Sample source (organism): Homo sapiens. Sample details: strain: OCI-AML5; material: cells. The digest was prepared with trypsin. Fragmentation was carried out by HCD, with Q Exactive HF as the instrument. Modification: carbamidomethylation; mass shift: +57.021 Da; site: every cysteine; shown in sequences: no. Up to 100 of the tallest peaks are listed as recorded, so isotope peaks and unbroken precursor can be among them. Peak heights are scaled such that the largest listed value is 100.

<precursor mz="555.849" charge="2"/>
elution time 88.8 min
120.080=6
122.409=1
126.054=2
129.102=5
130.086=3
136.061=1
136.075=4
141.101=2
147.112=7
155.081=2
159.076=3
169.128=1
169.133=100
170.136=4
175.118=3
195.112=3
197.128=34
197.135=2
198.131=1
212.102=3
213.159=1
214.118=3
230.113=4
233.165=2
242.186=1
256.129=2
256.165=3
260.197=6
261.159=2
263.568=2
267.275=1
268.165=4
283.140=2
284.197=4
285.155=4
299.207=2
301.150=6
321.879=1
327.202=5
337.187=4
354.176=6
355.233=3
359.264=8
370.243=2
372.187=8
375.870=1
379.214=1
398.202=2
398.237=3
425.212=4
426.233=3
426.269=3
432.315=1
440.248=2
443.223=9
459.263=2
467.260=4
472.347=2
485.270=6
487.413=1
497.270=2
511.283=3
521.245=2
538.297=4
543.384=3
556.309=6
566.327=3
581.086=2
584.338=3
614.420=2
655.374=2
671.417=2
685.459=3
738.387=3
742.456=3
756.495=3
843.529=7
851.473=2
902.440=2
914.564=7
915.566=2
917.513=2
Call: (+26)-AVASAAAALVLK [85%]; or something unlisted [15%]
PTMs: an acetaldehyde adduct on the N-terminus
Theoretical neutral mass: 1109.6808 Da
Intensity explained: 66%
Backbone bonds with an ion: 10 of 11
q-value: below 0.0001
Protein match: Talin-1 (TLN1, Q9Y490)
Residues: 674-685
Protein's organism: Homo sapiens
Residues the ladder does not order: A1-V2
Peak identities:
y1-H2O	129.10
y1-NH3	130.09
y1	147.11
AS internal	159.08
a2	169.13
a2 isotope	170.14
b2	197.13
b2 isotope	198.13
ASA-H2O internal	212.10
LV internal	213.16
AAA internal	214.12
ASA internal	230.11
y2-H2O	242.19
AAL internal	256.17
y2	260.20
b3	268.17
ALV internal	284.20
AAAA internal	285.16
ASAA internal	301.15
AAAL internal	327.20
b4-H2O	337.19
AALV internal	355.23
y3	359.26
a5	398.24
b5	426.23
y4	472.35
b6	497.27
y5	543.38
y6	614.42
y7	685.46
y8	756.50
y9	843.53
y10	914.56
y10 isotope	915.57